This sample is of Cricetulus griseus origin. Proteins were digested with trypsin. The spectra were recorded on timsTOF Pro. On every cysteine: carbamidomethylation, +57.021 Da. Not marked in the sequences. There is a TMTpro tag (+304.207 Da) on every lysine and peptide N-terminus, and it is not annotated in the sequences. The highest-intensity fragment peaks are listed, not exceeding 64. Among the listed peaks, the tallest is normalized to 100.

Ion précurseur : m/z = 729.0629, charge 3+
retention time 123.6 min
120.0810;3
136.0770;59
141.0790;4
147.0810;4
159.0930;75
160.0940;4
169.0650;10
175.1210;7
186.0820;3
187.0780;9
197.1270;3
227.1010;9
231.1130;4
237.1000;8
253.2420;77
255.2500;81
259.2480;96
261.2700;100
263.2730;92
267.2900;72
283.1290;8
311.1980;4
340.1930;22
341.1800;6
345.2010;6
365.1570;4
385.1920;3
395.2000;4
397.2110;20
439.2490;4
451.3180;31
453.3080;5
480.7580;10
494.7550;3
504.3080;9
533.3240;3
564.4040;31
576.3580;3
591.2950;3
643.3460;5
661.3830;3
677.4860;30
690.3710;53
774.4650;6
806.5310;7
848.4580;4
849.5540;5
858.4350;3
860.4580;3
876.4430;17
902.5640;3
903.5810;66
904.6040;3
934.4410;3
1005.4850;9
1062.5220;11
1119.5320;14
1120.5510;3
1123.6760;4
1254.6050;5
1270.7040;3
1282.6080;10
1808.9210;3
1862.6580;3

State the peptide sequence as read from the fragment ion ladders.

For precursor m/z 729.0629 and charge 3+: neutral mass 2184.167 Da.

y series read C-terminus first; origin at water plus a proton (19.018):
y1 451.3180: +432.3002 = K(+304.21)
y2 564.4040: +113.0860 = L/I
y3 677.4860: +113.0820 = L/I
y4 806.5310: +129.0450 = E
y5 903.5810: +97.0500 = P
y7 1123.6760: +220.0950 = a gap that could be G + Y
Remaining mass between the last y ion and MH+: 1061.50 = residues not identified by this step

b series from the N-terminal end, starting value H+ (1.007):
b2 504.3080: +503.3007 = a gap that could be A + Q, after taking off the terminal +304.21
b(n) 690.3710: +186.0630 = a gap that could be W, or A + D, or E + G
b(n) 876.4430: +186.0720 = W
b(n) 1005.4850: +129.0420 = E
b(n) 1062.5220: +57.0370 = G
b(n) 1119.5320: +57.0100 = G
b(n) 1282.6080: +163.0760 = Y

From these steps alone: [503.3007][186.0630]WEGGYPELLK. Read L as L or I.

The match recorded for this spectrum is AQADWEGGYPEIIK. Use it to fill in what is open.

(tmtpro)-AQ accounts for the 503.3007 gap (calc. 503.303).
AD accounts for the 186.0630 gap (calc. 186.064).
Calculated mass 2184.171 Da; observed 2184.167 Da.

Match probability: 99%
Ion assignments: imm(Y) 136.0770, imm(W) 159.0930, y_1 451.3180, b_2 504.3080, y_2 564.4040, y_3 677.4860, b_4 690.3710, y_4 806.5310, a_5 848.4580, b_5-H2O 858.4350, b_5 876.4430, y_5 903.5810, b_6 1005.4850, b_7 1062.5220, b_8 1119.5320, y_7 1123.6760, a_9 1254.6050, b_9 1282.6080